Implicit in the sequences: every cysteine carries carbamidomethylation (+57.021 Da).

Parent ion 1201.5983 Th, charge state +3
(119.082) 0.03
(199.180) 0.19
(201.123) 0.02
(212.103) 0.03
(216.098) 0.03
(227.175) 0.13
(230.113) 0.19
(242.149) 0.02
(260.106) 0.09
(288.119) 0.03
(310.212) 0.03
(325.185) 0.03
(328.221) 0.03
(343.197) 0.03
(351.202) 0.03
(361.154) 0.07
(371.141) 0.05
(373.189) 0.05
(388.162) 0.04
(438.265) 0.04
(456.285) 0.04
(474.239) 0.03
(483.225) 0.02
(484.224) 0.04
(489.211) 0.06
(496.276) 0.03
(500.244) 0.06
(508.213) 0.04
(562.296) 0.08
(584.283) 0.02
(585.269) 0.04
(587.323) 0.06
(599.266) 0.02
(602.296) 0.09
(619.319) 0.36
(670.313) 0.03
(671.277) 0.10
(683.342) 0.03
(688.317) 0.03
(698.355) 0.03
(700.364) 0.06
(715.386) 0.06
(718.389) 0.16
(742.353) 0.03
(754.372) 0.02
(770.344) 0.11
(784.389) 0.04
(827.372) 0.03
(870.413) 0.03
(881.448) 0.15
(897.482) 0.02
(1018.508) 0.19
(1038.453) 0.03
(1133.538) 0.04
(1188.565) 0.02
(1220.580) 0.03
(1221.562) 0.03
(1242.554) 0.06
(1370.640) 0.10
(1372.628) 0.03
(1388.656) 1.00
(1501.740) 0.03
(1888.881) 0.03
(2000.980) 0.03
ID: LITQMQLSLAESEASLGNTNIPASDHYVGPNGFK
Estimated confidence: good
Close rivals: none found
PTMs: none
Chemical formula: C157H248N42O53S
Monoisotopic mass: 3601.7723 Da
Error: +0.2 ppm
Cleavages seen: 16 of 33
Ion assignments:
351.202	y3 +GFK
562.296	y5 +PN
619.319	y6 +G
718.389	y7 +V
881.448	y8 +Y
1018.508	y9 +H
1133.538	y10 +D
1220.580	y11 +S
1388.656	y13 +PA
1501.740	y14 +I
2000.980	y19
227.175	b2 +LI
328.221	b3 +T
456.285	b4 +Q
587.323	b5 +M
715.386	b6 +Q
602.296	y6-NH3
1370.640	y13-H2O
310.212	b3-H2O
438.265	b4-H2O
698.355	b6-NH3
897.482	b8-H2O
199.180	a2
201.123	int LS
212.103	int PN
216.098	int NT
230.113	int TQ
242.149	int QL
260.106	int QM
288.119	int AES
325.185	int NIP
343.197	int ITQ
361.154	int TQM
373.189	int MQL
388.162	int QMQ
474.239	int ITQM
489.211	int TQMQ
508.213	int PASDH
671.277	int PASDHY

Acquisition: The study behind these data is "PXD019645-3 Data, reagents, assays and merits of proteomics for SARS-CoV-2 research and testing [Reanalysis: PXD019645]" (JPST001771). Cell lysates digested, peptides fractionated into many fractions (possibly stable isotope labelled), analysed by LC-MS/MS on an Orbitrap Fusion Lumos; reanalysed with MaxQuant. Sample details: material: cells. Enzymatic digestion was performed using trypsin. For these measurements the instrument was Orbitrap Fusion Lumos.